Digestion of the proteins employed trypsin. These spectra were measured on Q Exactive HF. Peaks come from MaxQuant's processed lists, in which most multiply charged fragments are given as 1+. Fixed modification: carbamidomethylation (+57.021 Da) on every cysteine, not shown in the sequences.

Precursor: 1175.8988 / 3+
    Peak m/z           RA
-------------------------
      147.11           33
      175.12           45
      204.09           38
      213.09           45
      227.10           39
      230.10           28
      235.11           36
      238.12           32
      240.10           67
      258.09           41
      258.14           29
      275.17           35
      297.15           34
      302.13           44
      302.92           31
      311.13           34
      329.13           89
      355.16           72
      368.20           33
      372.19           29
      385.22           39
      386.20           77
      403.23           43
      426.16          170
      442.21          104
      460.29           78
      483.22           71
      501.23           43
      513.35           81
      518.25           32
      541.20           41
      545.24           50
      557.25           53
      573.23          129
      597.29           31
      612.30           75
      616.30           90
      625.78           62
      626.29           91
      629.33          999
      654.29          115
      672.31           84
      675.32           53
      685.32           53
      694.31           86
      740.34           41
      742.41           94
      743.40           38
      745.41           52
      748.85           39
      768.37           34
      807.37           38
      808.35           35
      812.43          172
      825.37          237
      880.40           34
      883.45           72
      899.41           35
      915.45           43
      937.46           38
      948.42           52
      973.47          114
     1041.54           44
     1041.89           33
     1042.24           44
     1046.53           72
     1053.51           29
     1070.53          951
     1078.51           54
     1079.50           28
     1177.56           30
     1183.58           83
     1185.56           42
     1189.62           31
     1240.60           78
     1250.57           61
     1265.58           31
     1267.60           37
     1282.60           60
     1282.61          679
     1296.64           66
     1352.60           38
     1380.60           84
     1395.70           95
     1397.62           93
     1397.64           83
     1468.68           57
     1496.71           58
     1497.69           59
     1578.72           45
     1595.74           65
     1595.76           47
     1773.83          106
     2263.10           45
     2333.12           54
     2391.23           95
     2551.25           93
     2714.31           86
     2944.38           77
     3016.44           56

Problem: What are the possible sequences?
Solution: NNSQIHMPGVGDFVVSDVSFLPDPCALPEQQK [very strong]

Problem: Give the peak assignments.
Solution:
  629.33 y5
  1070.53 y9
  1282.61 y11
  825.37 b7
  654.29 internal PDPCAL
  973.47 y8
  442.21 internal PCAL
  1395.70 y12
  742.41 y6
  1397.62 b13
  329.13 internal PCA
  694.31 b6
  1380.60 b13-NH3
  386.20 y3-NH3
  612.30 y5-NH3
  355.16 internal PEQ
  483.22 internal PEQQ
  625.78 b12^2
  1250.57 b12
  1497.69 b28^2
  1496.71 b14
  1078.51 b10
  1595.76 b15
  213.09 internal PD
  1578.72 b15-NH3
  302.13 internal VSD
  403.23 y3
  1185.56 y10
  258.09 internal PC
  740.34 b14-NH3^2
  385.22 y3-H2O
  748.85 b14^2
  227.10 internal PE
  807.37 b7-H2O
  235.11 internal SF
  808.35 b7-NH3
  899.41 b17^2
  275.17 y2
  147.11 y1
  1265.58 y11-NH3
  258.14 y2-NH3
  1053.51 y9-NH3
  230.10 internal PC-CO

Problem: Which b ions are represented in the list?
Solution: b6, b7, b10, b12, b13, b14, b15, b17 and b28.

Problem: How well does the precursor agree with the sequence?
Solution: The deviation from the calculated m/z of 1175.8974 is +1.2 ppm.

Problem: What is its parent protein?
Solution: BMS1, ribosome biogenesis factor (Bms1, G3HKS8), residues 293 to 324.